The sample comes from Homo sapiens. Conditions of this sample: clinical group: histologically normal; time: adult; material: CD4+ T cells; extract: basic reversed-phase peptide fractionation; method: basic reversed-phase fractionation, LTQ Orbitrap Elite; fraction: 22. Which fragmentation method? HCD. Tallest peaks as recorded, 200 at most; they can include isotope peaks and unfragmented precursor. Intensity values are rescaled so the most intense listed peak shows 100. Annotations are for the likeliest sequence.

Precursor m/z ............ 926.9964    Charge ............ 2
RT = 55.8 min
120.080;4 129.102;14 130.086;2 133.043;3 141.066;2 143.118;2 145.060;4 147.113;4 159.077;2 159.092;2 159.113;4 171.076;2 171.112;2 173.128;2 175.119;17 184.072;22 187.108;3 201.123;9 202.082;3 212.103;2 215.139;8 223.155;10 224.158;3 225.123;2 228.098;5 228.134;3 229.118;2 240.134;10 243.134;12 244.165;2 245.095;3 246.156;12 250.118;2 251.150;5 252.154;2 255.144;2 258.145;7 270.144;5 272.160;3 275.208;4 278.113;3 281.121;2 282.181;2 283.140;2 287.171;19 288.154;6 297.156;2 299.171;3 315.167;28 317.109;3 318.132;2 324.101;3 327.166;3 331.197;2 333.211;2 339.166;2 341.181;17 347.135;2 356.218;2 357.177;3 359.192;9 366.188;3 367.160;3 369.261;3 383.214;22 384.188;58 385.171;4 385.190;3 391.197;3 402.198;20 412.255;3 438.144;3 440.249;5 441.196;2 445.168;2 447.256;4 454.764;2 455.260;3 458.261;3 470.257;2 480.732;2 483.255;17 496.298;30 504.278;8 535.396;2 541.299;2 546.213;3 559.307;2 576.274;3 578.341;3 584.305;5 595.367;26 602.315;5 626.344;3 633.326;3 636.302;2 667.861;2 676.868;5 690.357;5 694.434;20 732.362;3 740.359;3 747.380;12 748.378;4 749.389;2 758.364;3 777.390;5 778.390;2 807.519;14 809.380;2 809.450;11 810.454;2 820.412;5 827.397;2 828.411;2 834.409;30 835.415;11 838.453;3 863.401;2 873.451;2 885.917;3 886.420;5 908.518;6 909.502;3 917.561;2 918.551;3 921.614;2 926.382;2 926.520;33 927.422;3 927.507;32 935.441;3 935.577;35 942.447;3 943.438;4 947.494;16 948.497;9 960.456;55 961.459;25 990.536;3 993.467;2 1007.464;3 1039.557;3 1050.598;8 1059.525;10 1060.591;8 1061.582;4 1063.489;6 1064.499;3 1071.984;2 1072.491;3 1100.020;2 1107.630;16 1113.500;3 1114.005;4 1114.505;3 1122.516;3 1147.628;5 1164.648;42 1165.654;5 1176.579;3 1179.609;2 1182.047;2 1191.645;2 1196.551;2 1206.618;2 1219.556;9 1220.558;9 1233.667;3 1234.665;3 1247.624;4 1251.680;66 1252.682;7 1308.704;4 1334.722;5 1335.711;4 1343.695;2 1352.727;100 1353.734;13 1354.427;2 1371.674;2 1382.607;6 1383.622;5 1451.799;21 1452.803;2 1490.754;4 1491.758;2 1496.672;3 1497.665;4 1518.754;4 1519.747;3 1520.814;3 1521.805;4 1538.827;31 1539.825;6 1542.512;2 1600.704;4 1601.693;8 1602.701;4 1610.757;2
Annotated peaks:
- 175.119: y1 +R
- 246.156: y2 +A
- 383.214: y3 +H
- 496.298: y4 +L
- 595.367: y5 +V
- 694.434: y6 +V
- 807.519: y7 +L
- 935.577: y8 +Q
- 1050.598: y9 +D
- 1107.630: y10 +G
- 1164.648: y11 +G
- 1251.680: y12 +S
- 626.344: y12++
- 1352.727: y13 +T
- 676.868: y13++
- 1451.799: y14 +V
- 1538.827: y15 +S
- 145.060: b1 +[Carbamyl]-T
- 202.082: b2 +G
- 315.167: b3 +L
- 402.198: b4 +S
- 602.315: b6 +VT
- 366.188: y3-NH3
- 578.341: y5-NH3
- 918.551: y8-NH3
- 1147.628: y11-NH3
- 1233.667: y12-H2O
- 1334.722: y13-H2O
- 667.861: y13-H2O++
- 1520.814: y15-H2O
- 1521.805: y15-NH3
- 184.072: b2-H2O
- 297.156: b3-H2O
- 384.188: b4-H2O
- 483.255: b5-H2O
- 584.305: b6-H2O
- 287.171: a3
- 143.118: internal GL-CO
- 159.113: internal SV-CO
- 171.112: internal GL
- 173.128: internal LS-CO
- 187.108: internal SV
- 201.123: internal LS
- 223.155: internal LH-CO
- 240.134: internal GLS-H2O
- 251.150: internal LH
- 258.145: internal GLS
- 270.144: internal SVT-H2O
- 288.154: internal SVT
- 317.109: internal SGGD
- 357.177: internal DQL
- 224.158: internal LH-CO isotope
- 252.154: internal LH isotope
- 385.190: b4-H2O isotope
- 1165.654: y11 isotope
- 1234.665: y12-H2O isotope
- 1252.682: y12 isotope
- 1353.734: y13 isotope
- 1452.803: y14 isotope
- 1539.825: y15 isotope
Ranking:
#1 [Carbamyl]-TGLSVTSGGDQLVVLHAR	near certain
Modified residues: carbamylation on the N-terminus
Monoisotopic mass: 1851.9803 Da
Mass error: -1.1 ppm
Intensity explained: 54%
Taxon: Homo sapiens
Neutral mass: 1851.978 Da